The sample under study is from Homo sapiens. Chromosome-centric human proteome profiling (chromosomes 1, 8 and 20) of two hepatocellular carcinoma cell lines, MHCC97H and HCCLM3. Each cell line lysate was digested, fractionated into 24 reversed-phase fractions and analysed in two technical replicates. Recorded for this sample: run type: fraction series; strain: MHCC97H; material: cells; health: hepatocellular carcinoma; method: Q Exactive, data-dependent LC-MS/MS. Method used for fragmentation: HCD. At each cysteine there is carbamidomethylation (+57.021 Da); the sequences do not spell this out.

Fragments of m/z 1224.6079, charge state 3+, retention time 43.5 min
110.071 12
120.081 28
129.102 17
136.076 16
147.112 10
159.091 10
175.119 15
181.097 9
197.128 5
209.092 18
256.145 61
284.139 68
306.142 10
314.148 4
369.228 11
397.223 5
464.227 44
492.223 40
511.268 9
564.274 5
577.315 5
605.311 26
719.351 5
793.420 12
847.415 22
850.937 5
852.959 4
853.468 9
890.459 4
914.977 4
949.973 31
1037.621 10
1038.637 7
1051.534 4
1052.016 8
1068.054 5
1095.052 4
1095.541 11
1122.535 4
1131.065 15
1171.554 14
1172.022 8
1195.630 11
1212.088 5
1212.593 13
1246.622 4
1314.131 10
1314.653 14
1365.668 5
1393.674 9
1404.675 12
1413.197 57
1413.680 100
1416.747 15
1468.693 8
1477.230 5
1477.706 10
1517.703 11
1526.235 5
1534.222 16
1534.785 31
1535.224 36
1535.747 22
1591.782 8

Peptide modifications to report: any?
Yes. On the peptide: cyclisation to pyroglutamate on the N-terminus.

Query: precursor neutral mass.
The m/z less the proton mass (1.00728), all multiplied by 3, is 3670.802 Da.

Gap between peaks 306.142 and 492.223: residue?
Measured gap 186.081 versus residue mass 186.079: a match to tryptophan (W).

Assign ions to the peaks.
1413.197 is y26²⁺, 464.227 is a4, 492.223 is b4, 120.081 is immonium F, 605.311 is b5, 847.415 is b7, 209.092 is b2, 136.076 is immonium Y, 1534.222 is y28²⁺, 175.119 is y1, 1212.593 is y22²⁺ isotope, 1404.675 is y26-NH3²⁺, 793.420 is y14²⁺, 1195.630 is y11, 159.091 is immonium W, 1314.131 is y24²⁺, 306.142 is b3, 181.097 is a2, 511.268 is int. PWLN, 1468.693 is y27-NH3²⁺, 564.274 is y5, 850.937 is y15²⁺, 397.223 is int. PWL, 1477.230 is y27²⁺, 1212.088 is y22²⁺, 719.351 is b6, 577.315 is a5, 1095.052 is y20²⁺, 1051.534 is y19²⁺, 914.977 is y16²⁺

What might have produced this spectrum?
(pyro)-QPPWLNQPTGFYASSSVQDFSRPPPQLVSTSNR
Confidence: highly likely, 90%

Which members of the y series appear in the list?
y1, y5, y11, y14, y15, y16, y19, y20, y22, y24, y26, y27 and y28.

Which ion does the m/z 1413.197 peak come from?
That peak, m/z 1413.197, is y26²⁺: the last 26 residues (PTGFYASSSVQDFSRPPPQLVSTSNR), charge 2+.